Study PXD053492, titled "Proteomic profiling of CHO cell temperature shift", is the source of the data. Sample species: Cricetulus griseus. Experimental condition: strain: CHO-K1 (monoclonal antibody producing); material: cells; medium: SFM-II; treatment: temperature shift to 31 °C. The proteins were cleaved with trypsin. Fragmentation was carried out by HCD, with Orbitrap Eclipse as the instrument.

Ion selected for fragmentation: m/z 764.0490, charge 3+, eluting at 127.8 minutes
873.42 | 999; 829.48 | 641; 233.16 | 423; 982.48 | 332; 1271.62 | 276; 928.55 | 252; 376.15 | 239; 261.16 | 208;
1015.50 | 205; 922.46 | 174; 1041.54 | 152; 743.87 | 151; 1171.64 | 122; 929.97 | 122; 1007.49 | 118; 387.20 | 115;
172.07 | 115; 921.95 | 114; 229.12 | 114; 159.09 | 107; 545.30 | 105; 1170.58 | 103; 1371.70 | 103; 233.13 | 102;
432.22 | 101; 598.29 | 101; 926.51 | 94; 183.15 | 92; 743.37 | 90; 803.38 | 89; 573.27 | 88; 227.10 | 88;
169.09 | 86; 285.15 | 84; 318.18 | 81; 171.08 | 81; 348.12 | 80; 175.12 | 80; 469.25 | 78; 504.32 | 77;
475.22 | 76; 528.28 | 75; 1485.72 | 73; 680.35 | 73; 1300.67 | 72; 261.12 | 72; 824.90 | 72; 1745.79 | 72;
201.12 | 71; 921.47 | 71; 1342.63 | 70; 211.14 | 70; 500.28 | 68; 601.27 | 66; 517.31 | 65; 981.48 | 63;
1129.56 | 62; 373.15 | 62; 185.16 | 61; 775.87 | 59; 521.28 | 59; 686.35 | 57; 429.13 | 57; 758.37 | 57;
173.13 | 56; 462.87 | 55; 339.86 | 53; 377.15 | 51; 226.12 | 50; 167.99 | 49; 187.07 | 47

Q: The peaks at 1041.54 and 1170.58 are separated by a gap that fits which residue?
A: Delta = 129.04; match: glutamate (E) (residue mass 129.04).

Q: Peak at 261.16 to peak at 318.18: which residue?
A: The residue mass of glycine (G) is 57.02, which matches the gap of 57.02.

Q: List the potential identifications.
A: FLGNLPYDVTEDSIKEFFR (0.99)

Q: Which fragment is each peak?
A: 175.12 y1, 469.25 y3, 598.29 y4, 926.51 y7, 1041.54 y8, 521.28 y8(2+), 1170.58 y9, 1271.62 y10, 1485.72 y12, 743.37 y12(2+), 824.90 y13(2+), 873.42 y14(2+), 929.97 y15(2+), 1015.50 y17(2+), 261.16 b2, 318.18 b3, 432.22 b4, 545.30 b5, 528.28 b5-NH3, 233.16 a2, 517.31 a5, 758.37 prec-NH3(3+), 172.07 int. GN, 173.13 int. VT-CO, 183.15 int. LP-CO, 201.12 int. VT, 211.14 int. LP, 233.13 int. PY-CO, 261.12 int. PY, 285.15 int. LGN, 376.15 int. PYD, 475.22 int. PYDV, 743.87 y12(2+)+i